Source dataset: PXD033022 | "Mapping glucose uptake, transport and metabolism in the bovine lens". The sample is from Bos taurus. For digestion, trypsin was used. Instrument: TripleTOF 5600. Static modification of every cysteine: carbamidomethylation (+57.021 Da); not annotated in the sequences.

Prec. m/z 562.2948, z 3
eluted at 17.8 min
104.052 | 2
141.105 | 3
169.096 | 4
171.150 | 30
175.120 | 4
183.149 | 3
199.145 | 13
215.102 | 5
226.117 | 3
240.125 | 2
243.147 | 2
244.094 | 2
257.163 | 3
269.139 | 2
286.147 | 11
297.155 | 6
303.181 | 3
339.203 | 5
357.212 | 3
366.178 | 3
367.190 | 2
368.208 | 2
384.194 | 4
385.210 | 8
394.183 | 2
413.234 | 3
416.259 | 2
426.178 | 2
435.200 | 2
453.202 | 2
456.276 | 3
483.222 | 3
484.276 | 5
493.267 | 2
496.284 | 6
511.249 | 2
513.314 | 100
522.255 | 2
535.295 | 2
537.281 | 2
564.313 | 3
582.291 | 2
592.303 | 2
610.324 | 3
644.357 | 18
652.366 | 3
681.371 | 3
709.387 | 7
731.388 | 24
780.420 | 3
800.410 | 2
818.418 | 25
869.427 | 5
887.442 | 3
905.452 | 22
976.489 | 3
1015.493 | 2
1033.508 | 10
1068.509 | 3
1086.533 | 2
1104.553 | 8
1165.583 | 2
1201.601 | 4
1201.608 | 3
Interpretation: VVVDAPAGASSSMPLQR, high
Mods: none; Molecular formula: C71H121N21O24S; Intensity explained: 83%; Backbone bonds with an ion: 14 of 16; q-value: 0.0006; Measured neutral mass: 1683.863 Da
Fragment matches:
M immonium 104.052
internal AP 169.096
a2 171.150
y1 175.120
b2 199.145
internal VD 215.102
internal PAG 226.117
y4^2+ 257.163
y2-17 286.147
internal APAG 297.155
y2 303.181
internal PLQ 339.203
internal VVDA 385.210
b4 413.234
y3 416.259
b5 484.276
y4-17 496.284
y4 513.314
y12-18^2+ 592.303
y5 644.357
b7 652.366
b8 709.387
y6 731.388
b9 780.420
y7-18 800.410
y7 818.418
y8-18 887.442
y8 905.452
y9 976.489
y10-18 1015.493
y10 1033.508
y11-18 1086.533
y11 1104.553
y12 1201.601